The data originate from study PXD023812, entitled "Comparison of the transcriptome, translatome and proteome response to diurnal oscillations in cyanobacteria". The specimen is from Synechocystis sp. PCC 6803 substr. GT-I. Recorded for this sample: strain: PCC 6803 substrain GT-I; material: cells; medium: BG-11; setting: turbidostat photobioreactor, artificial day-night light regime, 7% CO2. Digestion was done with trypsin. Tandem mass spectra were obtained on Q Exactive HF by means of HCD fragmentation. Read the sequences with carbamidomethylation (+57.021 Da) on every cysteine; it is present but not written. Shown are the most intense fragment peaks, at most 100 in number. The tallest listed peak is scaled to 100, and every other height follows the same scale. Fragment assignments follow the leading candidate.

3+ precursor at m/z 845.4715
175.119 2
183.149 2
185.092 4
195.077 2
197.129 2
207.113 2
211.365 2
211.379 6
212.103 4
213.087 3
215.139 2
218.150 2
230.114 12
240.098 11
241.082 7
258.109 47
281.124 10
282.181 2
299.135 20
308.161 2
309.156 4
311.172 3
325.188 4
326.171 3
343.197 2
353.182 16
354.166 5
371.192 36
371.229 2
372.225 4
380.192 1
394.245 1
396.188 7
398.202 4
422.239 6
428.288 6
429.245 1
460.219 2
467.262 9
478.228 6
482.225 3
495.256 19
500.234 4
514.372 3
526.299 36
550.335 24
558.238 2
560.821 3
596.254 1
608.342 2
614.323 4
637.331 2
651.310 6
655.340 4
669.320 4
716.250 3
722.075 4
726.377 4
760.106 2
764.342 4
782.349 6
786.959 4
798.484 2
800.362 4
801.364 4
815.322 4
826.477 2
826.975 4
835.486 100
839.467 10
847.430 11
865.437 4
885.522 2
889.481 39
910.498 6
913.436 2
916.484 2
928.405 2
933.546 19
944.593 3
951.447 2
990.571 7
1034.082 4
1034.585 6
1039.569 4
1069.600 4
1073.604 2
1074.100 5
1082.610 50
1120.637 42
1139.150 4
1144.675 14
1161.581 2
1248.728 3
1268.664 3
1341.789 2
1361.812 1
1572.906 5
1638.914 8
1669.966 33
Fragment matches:
185.092  internal PS
197.129  internal PV
212.103  internal NP
230.114  a2+
240.098  b2-H2O+
241.082  b2-NH3+
258.109  b2+
281.124  internal PSN-H2O
282.181  internal PLA
299.135  internal PSN
309.156  internal PPN
311.172  internal NPV
325.188  internal PNL
343.197  a3+
353.182  b3-H2O+
354.166  b3-NH3+
371.192  b3+
372.225  y3+
380.192  internal PGPQ
396.188  internal PSNP
398.202  internal SNPV
422.239  internal PPNL
429.245  y4+
495.256  internal PSNPV
526.299  y5+
550.335  internal PPNLK
560.821  y11++
637.331  y6-H2O+
651.310  b6-H2O+
655.340  y6+
669.320  b6+
722.075  y21+++
726.377  y7+
786.959  y15++
826.477  y16-H2O++
826.975  y16-NH3++
835.486  y16++
839.467  y8+
847.430  b8-H2O+
865.437  b8+
910.498  y9+
933.546  y18++
990.571  y19++
1034.082  y20++
1034.585  y20++ 13C
1073.604  y21-H2O++
1074.100  y21-NH3++
1082.610  y21++
1120.637  y11+
1139.150  y22++
1248.728  y12+
1268.664  b12-H2O+
1361.812  y13+
1572.906  y15+
1669.966  y16+
Candidate peptides:
1. QEIPSNPVPPNLKPLALAEPGPQK (prob. 99%)
Molecular formula: C115H188N30O34 | Calculated mass: 2533.3904 Da | Intensity explained: 78% | Cleavages seen: 17 of 23 | From protein: Slr1944 protein (slr1944, P74506) | Position in protein: 181-204 | Organism: Synechocystis sp. | Neutral mass: 2533.393 Da | Order not fixed by the main ion series: Q1-E2, P7-V8, P10-N11, P14-L15, P22-K24